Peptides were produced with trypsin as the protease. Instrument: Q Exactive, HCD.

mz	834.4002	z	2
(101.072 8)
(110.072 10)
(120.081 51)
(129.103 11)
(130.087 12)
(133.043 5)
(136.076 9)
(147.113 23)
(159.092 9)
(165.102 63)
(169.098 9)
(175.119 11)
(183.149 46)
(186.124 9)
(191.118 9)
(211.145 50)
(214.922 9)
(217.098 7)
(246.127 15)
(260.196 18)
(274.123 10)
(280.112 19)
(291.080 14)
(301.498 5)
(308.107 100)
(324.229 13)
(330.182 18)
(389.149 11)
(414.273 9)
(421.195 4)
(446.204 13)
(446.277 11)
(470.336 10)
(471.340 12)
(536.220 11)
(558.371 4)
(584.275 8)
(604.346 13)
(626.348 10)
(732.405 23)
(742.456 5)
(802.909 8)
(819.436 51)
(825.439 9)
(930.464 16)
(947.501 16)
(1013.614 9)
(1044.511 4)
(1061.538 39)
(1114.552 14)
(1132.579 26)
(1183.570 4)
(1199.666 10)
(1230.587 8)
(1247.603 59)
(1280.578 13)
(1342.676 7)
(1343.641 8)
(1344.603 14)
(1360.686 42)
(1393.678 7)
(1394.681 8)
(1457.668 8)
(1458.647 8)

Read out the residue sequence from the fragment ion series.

The precursor appears at m/z 834.4002 with charge 2+; its neutral mass is 1666.786 Da.

The y ions, taken from the C-terminus, build up from water plus a proton (19.018):
y1 147.113: +128.095 = K
y2 260.196: +113.083 = L/I
y3 446.277: +186.081 = W
y5 604.346: +158.069 = maybe A + S, or G + T; order not shown
y ion 732.405: +128.059 = maybe Q, or A + G; order not shown
y ion 819.436: +87.031 = S
y ion 947.501: +128.065 = Q
y ion 1061.538: +114.037 = N
y ion 1132.579: +71.041 = A
y ion 1247.603: +115.024 = D
y ion 1360.686: +113.083 = L/I
From the final y ion to the full peptide (MH+): 307.11 = maybe C(+57.02) + F; order not shown

Reading from the N-terminal end, the b series starts at a proton (1.007):
b2 308.107: +307.100 = maybe C(+57.02) + F; order not shown
b3 421.195: +113.088 = L/I
b4 536.220: +115.025 = D

Combined: <gap 307.100>LDANQS<gap 128.059><gap 158.069>WLK. These steps give only the mass of each gap. Mass does not tell L from I, so L stands for either.

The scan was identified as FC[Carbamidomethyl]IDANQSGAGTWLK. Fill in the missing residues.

Gap 307.100 -> FC[Carbamidomethyl] (307.099)
Gap 128.059 -> GA (128.059)
Gap 158.069 -> GT (158.069)
The peptide's calculated mass is 1666.777 Da.

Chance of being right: 90%
Peak annotations: 147.113 (y1) | 260.196 (y2) | 446.277 (y3) | 604.346 (y5) | 732.405 (y7) | 819.436 (y8) | 947.501 (y9) | 1061.538 (y10) | 1132.579 (y11) | 1247.603 (y12) | 1360.686 (y13) | 308.107 (b2) | 421.195 (b3) | 536.220 (b4) | 129.103 (y1-H2O) | 130.087 (y1-NH3) | 930.464 (y9-NH3) | 1044.511 (y10-NH3) | 1230.587 (y12-NH3) | 1342.676 (y13-H2O) | 280.112 (a2) | 246.127 (internal-C[Carbamidomethyl]I-CO) | 274.123 (internal-C[Carbamidomethyl]I) | 389.149 (internal-C[Carbamidomethyl]ID) | 101.072 (imm Q) | 120.081 (imm F) | 133.043 (imm C(cam)) | 159.092 (imm W)